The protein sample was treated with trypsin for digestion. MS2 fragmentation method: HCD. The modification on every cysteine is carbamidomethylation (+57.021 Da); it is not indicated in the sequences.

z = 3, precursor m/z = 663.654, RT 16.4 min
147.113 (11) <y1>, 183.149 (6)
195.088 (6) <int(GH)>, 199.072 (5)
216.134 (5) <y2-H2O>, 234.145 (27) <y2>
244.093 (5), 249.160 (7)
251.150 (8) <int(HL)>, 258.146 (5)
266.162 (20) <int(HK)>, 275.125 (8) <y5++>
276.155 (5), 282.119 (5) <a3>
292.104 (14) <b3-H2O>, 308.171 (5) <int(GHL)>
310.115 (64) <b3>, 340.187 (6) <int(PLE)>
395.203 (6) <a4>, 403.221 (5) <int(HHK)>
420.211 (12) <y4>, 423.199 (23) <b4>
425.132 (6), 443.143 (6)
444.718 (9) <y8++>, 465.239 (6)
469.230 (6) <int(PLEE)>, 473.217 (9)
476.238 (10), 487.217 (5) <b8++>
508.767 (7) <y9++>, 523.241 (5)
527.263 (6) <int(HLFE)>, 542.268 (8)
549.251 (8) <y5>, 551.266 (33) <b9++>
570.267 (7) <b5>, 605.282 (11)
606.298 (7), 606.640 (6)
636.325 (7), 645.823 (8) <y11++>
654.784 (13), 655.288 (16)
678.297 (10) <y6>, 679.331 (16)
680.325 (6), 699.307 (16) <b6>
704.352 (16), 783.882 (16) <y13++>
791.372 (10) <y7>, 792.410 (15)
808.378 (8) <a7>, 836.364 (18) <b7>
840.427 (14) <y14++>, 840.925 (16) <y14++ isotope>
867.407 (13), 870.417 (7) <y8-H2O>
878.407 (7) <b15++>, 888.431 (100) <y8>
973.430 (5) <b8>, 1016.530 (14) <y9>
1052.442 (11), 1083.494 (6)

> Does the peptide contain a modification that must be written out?
No reportable modification.

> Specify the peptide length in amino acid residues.
Residues: 17.

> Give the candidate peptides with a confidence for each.
1. DGHLFEHHKPLEEGESK	99%

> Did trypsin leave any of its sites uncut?
No missed sites.

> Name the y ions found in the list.
y1, y2, y4, y5, y6, y7, y8, y9, y11, y13 and y14.

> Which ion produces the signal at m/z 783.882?
The peak at m/z 783.882 is y13++: the last 13 residues (FEHHKPLEEGESK), charge 2+.

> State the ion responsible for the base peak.
The peak at m/z 888.431 belongs to y8, i.e. the last 8 residues (PLEEGESK), charge 1+.